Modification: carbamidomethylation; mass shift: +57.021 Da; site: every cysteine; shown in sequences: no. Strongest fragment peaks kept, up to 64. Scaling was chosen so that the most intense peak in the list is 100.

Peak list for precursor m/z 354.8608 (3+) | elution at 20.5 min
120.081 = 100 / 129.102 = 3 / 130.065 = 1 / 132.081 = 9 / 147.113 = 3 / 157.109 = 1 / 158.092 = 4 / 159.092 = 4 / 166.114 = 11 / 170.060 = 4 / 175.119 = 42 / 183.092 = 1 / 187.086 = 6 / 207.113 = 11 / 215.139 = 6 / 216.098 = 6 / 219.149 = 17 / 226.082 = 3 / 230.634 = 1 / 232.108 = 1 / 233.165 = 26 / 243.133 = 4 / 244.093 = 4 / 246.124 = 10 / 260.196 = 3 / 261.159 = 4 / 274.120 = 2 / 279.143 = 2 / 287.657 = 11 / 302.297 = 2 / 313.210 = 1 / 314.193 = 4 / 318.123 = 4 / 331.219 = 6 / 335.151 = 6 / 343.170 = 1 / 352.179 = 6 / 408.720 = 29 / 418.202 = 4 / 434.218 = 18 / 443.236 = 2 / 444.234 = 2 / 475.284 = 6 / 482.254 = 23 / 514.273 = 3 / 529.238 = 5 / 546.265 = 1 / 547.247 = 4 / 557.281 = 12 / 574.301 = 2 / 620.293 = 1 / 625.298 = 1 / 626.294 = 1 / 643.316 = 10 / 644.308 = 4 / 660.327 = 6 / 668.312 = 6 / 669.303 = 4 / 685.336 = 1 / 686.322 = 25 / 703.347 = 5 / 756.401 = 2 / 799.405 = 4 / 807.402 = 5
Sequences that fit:
#1 VFIENERR (confidence 0.99)
Mods: none
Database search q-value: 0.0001
From protein: Mucin-2 (Fcgbpl1, E9PVG8)
Protein positions: 489-496
Observed mass: 1061.561 Da
Ion assignments:
120.08 → imm F
157.11 → y1-18
158.09 → y1-17
166.11 → y2^2
175.12 → y1
215.14 → int IE-28
216.10 → int EN-28
219.15 → a2
226.08 → int EN-18
230.63 → y3^2
233.17 → int FI-28
243.13 → int IE
244.09 → int EN
261.16 → int FI
279.14 → y4-17^2
287.66 → y4^2
313.21 → y2-18
314.19 → y2-17
331.22 → y2
343.17 → y5-18^2
352.18 → y5^2
408.72 → y6^2
443.24 → y3-17
482.25 → y7^2
529.24 → int ENER
557.28 → y4-17
574.30 → y4
685.34 → y5-18
686.32 → y5-17
703.35 → y5
799.41 → y6-17

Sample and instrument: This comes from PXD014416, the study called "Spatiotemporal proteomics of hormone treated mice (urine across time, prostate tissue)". The sample was sourced from Mus musculus. Recorded for this sample: material: prostate; treatment: untreated; time: 8 weeks. Cleavage enzyme: trypsin. MS2 spectra: HCD, acquired on Q Exactive.